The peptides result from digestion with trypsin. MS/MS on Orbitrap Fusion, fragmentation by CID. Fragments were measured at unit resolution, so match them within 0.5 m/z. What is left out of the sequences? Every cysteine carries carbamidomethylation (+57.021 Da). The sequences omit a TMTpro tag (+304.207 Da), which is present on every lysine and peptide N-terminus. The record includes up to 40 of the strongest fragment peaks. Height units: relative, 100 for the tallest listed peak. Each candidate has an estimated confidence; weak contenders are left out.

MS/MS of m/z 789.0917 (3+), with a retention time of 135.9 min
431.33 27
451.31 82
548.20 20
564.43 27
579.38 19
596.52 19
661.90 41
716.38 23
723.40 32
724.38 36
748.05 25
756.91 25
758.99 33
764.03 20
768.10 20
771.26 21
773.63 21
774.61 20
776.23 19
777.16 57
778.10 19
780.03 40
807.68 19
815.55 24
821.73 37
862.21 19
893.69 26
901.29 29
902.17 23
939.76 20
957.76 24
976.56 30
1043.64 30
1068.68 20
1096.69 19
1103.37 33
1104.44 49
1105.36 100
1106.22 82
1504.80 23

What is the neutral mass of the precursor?
Taking the proton mass 1.00728 off the m/z and then multiplying by 3 gives 2364.253 Da.

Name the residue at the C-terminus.
That is lysine (K).

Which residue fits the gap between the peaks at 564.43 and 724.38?
Subtraction gives 159.95, which matches the residue mass of cysteine (C) with carbamidomethylation (160.03).

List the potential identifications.
GQLLVLDCWDHCIK
Confidence: 0.99
Other contenders: -

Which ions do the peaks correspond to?
451.31  y1
564.43  y2
724.38  y3
431.33  y4²⁺
976.56  y5
661.90  y7²⁺
776.23  y9²⁺
716.38  b4
815.55  b5
1043.64  b7
1504.80  b10
821.73  b11²⁺
901.29  b12²⁺

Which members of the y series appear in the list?
y1, y2, y3, y4, y5, y7 and y9.

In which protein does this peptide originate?
E3 ubiquitin-protein ligase TRIM32 (TRIM32, Q13049), residues 628 to 641.

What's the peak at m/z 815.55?
The peak at m/z 815.55 is assigned to b5, which represents the first 5 residues (GQLLV), charge 1+.